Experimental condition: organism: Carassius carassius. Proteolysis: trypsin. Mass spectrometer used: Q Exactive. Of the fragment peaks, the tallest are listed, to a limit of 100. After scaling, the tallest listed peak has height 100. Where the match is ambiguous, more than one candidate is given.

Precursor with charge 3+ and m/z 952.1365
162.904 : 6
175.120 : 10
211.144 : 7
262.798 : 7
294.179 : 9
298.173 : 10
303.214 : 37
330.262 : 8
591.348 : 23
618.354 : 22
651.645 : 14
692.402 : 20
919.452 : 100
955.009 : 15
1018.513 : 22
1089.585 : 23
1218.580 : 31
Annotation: 211.144 -> b2; 294.179 -> internal PPV; 298.173 -> b3; 303.214 -> y2; 591.348 -> b6; 618.354 -> y5; 692.402 -> b7; 919.452 -> y8; 1018.513 -> y9; 1218.580 -> y11
Best match: LPSPPVTPGMEC[Carbamidomethyl]SGIIEAVGEDVTDRK, 90%
Formula: C121H200N32O43S2
Precursor error: -0.4 ppm
Cleavages seen: 9 of 26
Neutral mass: 2853.388 Da